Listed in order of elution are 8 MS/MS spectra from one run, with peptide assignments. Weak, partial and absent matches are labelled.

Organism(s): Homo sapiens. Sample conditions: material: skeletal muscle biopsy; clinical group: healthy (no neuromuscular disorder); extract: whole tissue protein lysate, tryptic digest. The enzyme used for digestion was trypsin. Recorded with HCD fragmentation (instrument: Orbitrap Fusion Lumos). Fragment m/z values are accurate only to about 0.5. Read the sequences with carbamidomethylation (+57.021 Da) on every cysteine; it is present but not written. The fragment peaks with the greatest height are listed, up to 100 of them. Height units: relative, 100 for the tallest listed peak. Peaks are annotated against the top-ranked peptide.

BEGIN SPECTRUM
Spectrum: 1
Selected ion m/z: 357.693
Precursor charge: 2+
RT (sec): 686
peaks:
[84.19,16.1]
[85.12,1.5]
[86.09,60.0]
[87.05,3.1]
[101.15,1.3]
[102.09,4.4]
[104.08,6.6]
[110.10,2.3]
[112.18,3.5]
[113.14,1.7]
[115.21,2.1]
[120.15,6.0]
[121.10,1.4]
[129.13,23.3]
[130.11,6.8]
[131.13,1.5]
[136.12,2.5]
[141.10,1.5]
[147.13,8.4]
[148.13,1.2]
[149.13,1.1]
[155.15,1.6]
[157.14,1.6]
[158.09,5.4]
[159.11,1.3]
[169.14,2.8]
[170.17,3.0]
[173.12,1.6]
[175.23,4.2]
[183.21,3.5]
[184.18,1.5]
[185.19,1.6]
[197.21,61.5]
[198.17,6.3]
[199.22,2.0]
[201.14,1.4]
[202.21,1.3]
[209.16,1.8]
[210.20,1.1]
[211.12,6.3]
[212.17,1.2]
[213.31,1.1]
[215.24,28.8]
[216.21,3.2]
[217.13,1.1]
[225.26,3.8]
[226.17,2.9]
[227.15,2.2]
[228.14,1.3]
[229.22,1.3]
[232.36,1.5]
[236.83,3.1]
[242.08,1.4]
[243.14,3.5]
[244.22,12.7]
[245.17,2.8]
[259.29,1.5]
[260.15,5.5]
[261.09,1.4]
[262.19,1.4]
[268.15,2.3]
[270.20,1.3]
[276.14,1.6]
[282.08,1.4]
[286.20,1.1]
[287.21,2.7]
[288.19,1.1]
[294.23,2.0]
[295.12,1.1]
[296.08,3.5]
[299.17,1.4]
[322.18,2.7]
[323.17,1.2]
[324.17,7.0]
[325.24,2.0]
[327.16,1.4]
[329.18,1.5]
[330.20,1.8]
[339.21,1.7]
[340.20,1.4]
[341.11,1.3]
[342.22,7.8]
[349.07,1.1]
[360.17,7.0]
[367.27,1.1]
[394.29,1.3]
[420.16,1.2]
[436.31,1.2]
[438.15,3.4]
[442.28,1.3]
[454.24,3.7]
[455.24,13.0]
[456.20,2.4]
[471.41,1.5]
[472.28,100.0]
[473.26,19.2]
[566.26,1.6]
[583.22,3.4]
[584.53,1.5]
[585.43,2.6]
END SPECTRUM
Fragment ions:
- 86.09: Imm-L/I
- 129.13: b2
- 147.13: y1
- 215.24: a3
- 260.15: y2
- 322.18: b4-H2O
- 438.15: b5-NH3
- 454.24: y4-H2O
- 455.24: b5
- 456.20: b5 13C
- 472.28: y4
- 473.26: y4 13C
Best candidate: GANPDLK
ID confidence: 0.65

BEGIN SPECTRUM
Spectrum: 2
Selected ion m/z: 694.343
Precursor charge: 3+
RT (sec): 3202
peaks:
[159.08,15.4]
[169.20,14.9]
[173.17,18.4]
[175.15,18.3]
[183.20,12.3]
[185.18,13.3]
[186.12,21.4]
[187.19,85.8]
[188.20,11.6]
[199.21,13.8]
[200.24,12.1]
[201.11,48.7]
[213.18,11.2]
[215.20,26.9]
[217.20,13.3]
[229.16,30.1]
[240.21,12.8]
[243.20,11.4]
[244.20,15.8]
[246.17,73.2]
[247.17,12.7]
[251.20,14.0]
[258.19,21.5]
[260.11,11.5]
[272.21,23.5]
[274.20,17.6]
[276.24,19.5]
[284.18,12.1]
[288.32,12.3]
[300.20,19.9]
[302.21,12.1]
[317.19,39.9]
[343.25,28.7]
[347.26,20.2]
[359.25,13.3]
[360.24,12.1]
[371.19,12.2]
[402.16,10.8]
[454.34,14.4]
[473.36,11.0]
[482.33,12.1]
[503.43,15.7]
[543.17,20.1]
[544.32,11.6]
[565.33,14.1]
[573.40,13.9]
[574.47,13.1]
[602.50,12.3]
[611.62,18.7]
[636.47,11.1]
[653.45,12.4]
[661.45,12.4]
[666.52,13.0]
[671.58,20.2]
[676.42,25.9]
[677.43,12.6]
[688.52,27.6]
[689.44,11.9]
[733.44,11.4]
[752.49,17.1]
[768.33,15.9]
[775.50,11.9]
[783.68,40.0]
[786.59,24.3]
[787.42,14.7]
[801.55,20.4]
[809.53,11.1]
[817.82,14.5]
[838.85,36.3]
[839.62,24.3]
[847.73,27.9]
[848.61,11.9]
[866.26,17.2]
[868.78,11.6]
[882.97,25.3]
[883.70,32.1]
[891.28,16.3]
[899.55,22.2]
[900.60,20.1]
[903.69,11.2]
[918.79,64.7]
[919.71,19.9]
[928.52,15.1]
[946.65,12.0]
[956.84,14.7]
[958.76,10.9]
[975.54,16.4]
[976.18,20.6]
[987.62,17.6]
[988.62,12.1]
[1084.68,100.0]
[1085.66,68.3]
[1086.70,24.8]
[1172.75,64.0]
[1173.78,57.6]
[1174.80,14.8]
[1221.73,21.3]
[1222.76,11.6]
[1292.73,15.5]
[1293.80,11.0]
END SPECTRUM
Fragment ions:
- 159.08: Imm-W
- 229.16: b2-NH3
- 246.17: b2
- 258.19: y2-H2O
- 276.24: y2
- 300.20: b3-NH3
- 317.19: b3
- 347.26: y3
- 371.19: b4-NH3
- 543.17: y9²⁺
- 611.62: y10²⁺
- 676.42: b6
- 677.43: b6 13C
- 783.68: y13²⁺
- 801.55: y7
- 847.73: y14²⁺
- 882.97: y15²⁺
- 903.69: b16²⁺
- 918.79: y16²⁺
- 975.54: y17²⁺
- 987.62: y8
- 988.62: y8 13C
- 1084.68: y9
- 1085.66: y9 13C
- 1221.73: y10
- 1222.76: y10 13C
- 1292.73: y11
- 1293.80: y11 13C
Best candidate: MNAAQCLAHPWLNNLAEK
ID confidence: 0.99

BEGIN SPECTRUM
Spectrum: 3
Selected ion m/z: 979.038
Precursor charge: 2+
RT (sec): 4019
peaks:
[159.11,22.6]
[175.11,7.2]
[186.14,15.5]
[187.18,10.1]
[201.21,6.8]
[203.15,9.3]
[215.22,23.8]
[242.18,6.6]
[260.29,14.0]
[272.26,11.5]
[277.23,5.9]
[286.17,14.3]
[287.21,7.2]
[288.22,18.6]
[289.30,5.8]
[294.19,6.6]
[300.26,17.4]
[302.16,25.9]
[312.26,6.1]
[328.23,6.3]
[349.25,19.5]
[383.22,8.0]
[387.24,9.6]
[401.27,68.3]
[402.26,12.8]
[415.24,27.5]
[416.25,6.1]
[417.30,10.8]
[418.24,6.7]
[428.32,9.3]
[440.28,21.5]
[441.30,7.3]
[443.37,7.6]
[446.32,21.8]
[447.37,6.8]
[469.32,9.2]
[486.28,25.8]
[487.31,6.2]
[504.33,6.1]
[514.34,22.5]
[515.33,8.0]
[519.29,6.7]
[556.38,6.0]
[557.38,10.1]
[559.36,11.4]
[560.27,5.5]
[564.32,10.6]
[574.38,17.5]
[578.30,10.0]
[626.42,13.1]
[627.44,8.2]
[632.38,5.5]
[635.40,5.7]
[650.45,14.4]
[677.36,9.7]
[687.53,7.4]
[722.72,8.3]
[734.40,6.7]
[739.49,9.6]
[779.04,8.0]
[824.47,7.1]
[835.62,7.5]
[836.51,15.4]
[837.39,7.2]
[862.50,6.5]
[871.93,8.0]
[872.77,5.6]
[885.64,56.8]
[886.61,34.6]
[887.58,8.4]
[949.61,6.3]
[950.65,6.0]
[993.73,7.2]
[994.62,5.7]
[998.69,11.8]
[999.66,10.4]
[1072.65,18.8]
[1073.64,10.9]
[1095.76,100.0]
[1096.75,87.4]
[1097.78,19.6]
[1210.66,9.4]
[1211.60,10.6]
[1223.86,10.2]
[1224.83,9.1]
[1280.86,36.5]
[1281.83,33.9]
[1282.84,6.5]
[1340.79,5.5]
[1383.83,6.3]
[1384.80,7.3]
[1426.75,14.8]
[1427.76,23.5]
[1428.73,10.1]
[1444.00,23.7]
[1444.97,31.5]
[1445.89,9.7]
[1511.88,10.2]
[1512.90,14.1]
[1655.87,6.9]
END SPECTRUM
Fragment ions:
- 159.11: Imm-W
- 215.22: b2
- 242.18: y2-H2O
- 260.29: y2
- 286.17: b3
- 383.22: b4-H2O
- 401.27: b4
- 402.26: b4 13C
- 428.32: y3-H2O
- 446.32: y3
- 447.37: y3 13C
- 486.28: a5
- 514.34: b5
- 515.33: b5 13C
- 556.38: y4-H2O
- 557.38: y4-NH3
- 574.38: y4
- 677.36: b6
- 687.53: y5
- 722.72: y12²⁺
- 734.40: b7
- 779.04: y13²⁺
- 836.51: y14²⁺
- 862.50: b8
- 885.64: y7
- 886.61: y7 13C
- 998.69: y8
- 1072.65: b10
- 1073.64: b10 13C
- 1095.76: y9
- 1096.75: y9 13C
- 1223.86: y10
- 1224.83: y10 13C
- 1280.86: y11
- 1281.83: y11 13C
- 1383.83: b13
- 1444.00: y12
- 1511.88: b14
Best candidate: VDADIYGKPIPTIQWIK
ID confidence: 0.99

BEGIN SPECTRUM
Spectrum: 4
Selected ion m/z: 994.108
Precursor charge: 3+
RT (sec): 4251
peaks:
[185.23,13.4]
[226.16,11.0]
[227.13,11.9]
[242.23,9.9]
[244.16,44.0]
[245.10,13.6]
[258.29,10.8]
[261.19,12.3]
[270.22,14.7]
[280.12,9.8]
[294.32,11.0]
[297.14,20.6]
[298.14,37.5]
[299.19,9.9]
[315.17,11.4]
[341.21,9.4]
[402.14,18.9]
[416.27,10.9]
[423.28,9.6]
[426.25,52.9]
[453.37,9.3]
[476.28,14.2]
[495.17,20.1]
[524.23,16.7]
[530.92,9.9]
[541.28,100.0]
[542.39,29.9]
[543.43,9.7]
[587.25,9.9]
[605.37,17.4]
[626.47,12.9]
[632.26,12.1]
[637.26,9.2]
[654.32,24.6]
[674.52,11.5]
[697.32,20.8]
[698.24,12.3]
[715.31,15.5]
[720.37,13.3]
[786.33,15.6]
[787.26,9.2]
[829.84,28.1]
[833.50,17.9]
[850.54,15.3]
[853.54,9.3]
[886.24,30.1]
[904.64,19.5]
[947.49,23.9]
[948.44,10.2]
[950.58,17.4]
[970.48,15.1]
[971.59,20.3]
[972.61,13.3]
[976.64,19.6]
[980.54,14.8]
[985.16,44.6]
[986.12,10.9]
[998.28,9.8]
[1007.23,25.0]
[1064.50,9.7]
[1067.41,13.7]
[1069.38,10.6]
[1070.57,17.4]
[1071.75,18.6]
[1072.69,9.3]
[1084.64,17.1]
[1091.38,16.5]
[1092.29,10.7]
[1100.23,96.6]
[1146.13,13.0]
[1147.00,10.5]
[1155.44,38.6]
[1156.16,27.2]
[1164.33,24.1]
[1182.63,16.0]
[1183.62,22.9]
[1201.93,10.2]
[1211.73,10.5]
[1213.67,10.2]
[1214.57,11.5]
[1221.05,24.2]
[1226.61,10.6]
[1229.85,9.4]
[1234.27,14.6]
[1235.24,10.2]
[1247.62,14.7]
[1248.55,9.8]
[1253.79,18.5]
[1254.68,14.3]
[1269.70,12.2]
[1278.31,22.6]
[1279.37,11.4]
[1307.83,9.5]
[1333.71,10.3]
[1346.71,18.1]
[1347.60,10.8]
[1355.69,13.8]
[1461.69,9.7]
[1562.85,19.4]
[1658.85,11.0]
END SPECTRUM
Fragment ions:
- 270.22: a2
- 280.12: b2-H2O
- 298.14: b2
- 426.25: b3
- 476.28: y4
- 524.23: b4-NH3
- 541.28: b4
- 542.39: b4 13C
- 605.37: y5
- 654.32: b5
- 720.37: y6
- 833.50: y7
- 850.54: y14²⁺
- 886.24: y15²⁺
- 947.49: y8
- 948.44: y8 13C
- 950.58: y16²⁺
- 1007.23: y17²⁺
- 1064.50: b9-NH3
- 1071.75: y18²⁺
- 1084.64: y9
- 1100.23: y19²⁺
- 1164.33: y20²⁺
- 1182.63: a10
- 1247.62: y10
- 1248.55: y10 13C
- 1278.31: y22²⁺
- 1346.71: y11
- 1347.60: y11 13C
- 1461.69: y12
- 1562.85: y13
Best candidate: [-17.0265]-QWQDLQGEIEAHTDVYHNLDENSQK
ID confidence: 0.90

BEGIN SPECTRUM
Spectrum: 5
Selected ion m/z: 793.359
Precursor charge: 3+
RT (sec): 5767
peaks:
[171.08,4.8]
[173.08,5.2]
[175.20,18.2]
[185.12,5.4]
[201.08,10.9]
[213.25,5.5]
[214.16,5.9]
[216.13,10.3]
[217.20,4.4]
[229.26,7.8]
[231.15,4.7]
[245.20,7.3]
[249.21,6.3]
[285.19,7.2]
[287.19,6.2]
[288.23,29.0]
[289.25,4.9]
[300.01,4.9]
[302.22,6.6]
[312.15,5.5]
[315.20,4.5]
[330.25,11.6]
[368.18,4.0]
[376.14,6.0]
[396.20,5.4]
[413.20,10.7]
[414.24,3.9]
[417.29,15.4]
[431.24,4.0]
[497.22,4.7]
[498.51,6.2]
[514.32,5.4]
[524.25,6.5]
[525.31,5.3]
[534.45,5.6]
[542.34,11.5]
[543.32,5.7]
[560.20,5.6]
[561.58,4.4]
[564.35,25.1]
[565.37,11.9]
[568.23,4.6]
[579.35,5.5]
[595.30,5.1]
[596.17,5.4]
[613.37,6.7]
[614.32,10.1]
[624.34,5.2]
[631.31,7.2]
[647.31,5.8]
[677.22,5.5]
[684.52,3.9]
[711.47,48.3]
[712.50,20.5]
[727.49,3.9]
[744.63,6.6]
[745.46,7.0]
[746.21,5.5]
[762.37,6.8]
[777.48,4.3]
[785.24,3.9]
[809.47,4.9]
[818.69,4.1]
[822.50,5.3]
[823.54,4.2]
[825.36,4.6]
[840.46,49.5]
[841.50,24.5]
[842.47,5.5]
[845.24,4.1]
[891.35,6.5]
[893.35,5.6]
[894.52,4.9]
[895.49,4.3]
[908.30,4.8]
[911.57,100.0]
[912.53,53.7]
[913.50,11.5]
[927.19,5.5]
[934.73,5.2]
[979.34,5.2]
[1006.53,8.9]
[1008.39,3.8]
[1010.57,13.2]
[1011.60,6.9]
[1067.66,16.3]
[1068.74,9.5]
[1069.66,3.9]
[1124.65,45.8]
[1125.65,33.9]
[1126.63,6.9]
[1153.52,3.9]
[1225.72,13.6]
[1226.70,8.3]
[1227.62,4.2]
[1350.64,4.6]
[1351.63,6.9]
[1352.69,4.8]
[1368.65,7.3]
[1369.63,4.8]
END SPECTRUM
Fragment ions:
- 175.20: y1
- 201.08: a3
- 216.13: b5²⁺
- 229.26: b3
- 288.23: y2
- 330.25: b4
- 413.20: b5-H2O
- 417.29: y3
- 431.24: b5
- 542.34: b6-H2O
- 564.35: y4
- 565.37: y4 13C
- 614.32: b7-NH3
- 631.31: b7
- 711.47: y5
- 712.50: y5 13C
- 744.63: y13²⁺
- 762.37: b8
- 822.50: y6-H2O
- 840.46: y6
- 841.50: y6 13C
- 891.35: b9
- 911.57: y7
- 912.53: y7 13C
- 1006.53: b10
- 1010.57: y8
- 1011.60: y8 13C
- 1067.66: y9
- 1068.74: y9 13C
- 1124.65: y10
- 1125.65: y10 13C
- 1153.52: b11
- 1225.72: y11
- 1226.70: y11 13C
- 1350.64: b14-H2O
- 1368.65: b14
- 1369.63: b14 13C
Best candidate: GGNTTEAMEDFTGGVAEFFEIR
ID confidence: 0.99

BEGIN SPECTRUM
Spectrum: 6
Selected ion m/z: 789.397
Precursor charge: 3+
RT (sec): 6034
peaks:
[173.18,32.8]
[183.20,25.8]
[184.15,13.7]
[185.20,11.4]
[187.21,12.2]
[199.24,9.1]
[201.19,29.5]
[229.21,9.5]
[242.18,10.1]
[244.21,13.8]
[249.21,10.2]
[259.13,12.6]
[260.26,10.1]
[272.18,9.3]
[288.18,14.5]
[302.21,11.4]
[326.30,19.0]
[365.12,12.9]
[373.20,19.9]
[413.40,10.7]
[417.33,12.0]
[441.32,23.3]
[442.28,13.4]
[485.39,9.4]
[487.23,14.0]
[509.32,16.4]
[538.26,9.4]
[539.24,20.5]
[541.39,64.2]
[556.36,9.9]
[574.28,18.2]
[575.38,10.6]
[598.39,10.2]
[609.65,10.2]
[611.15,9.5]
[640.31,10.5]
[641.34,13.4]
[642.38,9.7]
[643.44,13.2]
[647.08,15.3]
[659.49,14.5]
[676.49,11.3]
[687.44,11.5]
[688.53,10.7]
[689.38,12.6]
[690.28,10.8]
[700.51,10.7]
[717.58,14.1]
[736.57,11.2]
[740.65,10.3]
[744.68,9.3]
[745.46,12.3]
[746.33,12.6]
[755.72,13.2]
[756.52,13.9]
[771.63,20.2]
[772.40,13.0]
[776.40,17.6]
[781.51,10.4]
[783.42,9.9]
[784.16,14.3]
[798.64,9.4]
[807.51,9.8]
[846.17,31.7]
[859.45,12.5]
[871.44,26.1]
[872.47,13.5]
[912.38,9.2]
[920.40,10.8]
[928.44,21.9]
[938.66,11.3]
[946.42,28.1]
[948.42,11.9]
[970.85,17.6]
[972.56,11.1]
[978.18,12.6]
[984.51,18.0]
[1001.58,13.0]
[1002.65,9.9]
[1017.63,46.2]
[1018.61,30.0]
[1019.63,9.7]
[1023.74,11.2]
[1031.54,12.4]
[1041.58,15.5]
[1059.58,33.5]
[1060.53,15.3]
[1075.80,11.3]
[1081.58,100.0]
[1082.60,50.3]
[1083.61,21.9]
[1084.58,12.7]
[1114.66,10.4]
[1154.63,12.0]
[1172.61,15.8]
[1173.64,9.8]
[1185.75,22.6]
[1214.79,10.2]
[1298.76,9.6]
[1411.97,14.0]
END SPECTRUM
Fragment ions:
- 173.18: a2
- 183.20: b2-H2O or y3²⁺
- 201.19: b2
- 365.12: y3
- 373.20: b4
- 541.39: y9²⁺
- 641.34: y5
- 643.44: b12²⁺
- 756.52: y6
- 871.44: y7
- 872.47: y7 13C
- 928.44: b9-H2O
- 946.42: b9
- 984.51: y8
- 1001.58: b18²⁺
- 1059.58: b10
- 1060.53: b10 13C
- 1081.58: y9
- 1082.60: y9 13C
- 1154.63: b11-H2O
- 1172.61: b11
- 1173.64: b11 13C
Best candidate: SLGDISDEELLLPIDDYLAM[+15.9949]K
ID confidence: 0.99

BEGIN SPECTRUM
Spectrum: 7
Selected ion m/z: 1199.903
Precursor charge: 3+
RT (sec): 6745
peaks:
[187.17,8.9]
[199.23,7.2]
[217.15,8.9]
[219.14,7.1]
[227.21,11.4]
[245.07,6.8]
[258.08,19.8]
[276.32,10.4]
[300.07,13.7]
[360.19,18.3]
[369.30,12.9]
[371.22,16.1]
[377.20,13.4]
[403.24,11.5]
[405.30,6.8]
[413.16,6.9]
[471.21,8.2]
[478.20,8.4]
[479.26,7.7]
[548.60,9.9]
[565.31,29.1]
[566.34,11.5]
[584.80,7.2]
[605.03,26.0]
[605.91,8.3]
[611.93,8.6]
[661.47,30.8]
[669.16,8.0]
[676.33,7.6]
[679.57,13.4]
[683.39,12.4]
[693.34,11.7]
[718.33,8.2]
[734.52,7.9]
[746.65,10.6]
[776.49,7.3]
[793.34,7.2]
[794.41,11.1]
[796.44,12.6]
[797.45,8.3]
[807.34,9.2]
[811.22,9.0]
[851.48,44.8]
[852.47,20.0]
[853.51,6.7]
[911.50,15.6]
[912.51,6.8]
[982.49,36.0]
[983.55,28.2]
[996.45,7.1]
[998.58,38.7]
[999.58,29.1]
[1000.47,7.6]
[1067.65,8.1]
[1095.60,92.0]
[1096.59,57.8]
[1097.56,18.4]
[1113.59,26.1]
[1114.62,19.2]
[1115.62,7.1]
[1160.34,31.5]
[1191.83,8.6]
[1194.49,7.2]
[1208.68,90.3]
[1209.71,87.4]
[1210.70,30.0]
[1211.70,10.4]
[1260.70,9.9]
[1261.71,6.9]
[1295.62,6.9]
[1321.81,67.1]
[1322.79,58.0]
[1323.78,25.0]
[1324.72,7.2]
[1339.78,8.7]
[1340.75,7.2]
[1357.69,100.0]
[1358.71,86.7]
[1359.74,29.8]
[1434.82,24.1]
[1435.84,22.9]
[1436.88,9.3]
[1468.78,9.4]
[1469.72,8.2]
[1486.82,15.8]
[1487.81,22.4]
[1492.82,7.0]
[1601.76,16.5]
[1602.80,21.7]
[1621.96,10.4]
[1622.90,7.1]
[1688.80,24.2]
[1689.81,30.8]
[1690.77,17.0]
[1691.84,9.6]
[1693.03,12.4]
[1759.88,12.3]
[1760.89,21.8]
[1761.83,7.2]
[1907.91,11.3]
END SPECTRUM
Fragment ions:
- 276.32: y2
- 360.19: b3
- 377.20: y3
- 478.20: y4
- 548.60: b10²⁺
- 565.31: y5
- 566.34: y5 13C
- 605.03: b11²⁺
- 661.47: b12²⁺
- 676.33: y6-NH3
- 679.57: y12²⁺
- 683.39: b6
- 693.34: y6
- 746.65: b14²⁺
- 776.49: y7-H2O
- 794.41: y7
- 796.44: b7
- 797.45: b7 13C
- 811.22: b15²⁺
- 851.48: y8
- 852.47: y8 13C
- 911.50: b8
- 912.51: b8 13C
- 982.49: b9
- 983.55: b9 13C
- 998.58: y9
- 999.58: y9 13C
- 1095.60: b10
- 1096.59: b10 13C
- 1113.59: y10
- 1114.62: y10 13C
- 1208.68: b11
- 1260.70: y11
- 1261.71: y11 13C
- 1321.81: b12
- 1322.79: b12 13C
- 1339.78: y12-H2O
- 1357.69: y12
- 1358.71: y12 13C
- 1434.82: b13
- 1435.84: b13 13C
- 1468.78: y13-H2O
- 1486.82: y13
- 1601.76: y14
- 1688.80: y15
- 1689.81: y15 13C
- 1759.88: y16
Best candidate: VMEDAHLDAILILGEAFASDEPFDFGTQSTTEK
ID confidence: 0.99

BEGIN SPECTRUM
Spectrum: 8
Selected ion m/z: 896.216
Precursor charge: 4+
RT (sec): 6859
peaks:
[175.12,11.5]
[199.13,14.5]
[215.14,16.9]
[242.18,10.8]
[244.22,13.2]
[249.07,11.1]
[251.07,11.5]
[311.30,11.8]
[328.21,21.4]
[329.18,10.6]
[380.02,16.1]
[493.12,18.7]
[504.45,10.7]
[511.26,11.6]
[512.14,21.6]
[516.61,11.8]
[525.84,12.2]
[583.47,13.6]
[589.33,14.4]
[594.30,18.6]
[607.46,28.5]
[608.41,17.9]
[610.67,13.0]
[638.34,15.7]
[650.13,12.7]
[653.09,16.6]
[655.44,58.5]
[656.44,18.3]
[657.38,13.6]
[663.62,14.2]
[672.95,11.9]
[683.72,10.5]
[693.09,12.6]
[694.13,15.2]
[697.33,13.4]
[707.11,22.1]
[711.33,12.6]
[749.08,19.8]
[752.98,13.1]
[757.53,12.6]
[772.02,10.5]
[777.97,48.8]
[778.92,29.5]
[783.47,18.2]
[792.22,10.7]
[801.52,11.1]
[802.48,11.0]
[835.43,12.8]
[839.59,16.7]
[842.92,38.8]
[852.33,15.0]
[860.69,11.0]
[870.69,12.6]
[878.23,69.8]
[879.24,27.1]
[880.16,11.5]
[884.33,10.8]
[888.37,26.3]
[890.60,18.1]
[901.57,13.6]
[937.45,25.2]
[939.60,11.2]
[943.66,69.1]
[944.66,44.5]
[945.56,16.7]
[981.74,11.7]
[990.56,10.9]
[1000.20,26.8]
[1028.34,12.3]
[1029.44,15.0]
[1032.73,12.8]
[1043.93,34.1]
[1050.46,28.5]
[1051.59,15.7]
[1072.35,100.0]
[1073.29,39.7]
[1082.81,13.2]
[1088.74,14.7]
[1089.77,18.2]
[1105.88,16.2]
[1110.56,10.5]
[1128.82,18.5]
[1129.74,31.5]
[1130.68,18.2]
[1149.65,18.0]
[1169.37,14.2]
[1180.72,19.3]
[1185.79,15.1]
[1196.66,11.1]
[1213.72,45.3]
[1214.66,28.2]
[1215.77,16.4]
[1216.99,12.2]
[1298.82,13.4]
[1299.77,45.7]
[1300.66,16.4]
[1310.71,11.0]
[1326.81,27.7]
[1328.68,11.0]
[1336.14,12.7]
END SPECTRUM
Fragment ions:
- 175.12: y1
- 525.84: b9²⁺
- 607.46: b10²⁺
- 655.44: y5
- 656.44: y5 13C
- 749.08: b13²⁺
- 777.97: y14²⁺
- 842.92: y15²⁺
- 878.23: y16²⁺
- 937.45: b8
- 943.66: y17²⁺
- 1000.20: y18²⁺
- 1043.93: y19²⁺
- 1050.46: b9
- 1051.59: b9 13C
- 1072.35: y20²⁺
- 1128.82: y21²⁺
- 1149.65: y10-NH3
- 1213.72: b10
- 1214.66: b10 13C
- 1326.81: b11
Best candidate: LPHMWGQSLYILGSLMAEGFLAPGEIDPLNRR
ID confidence: 0.90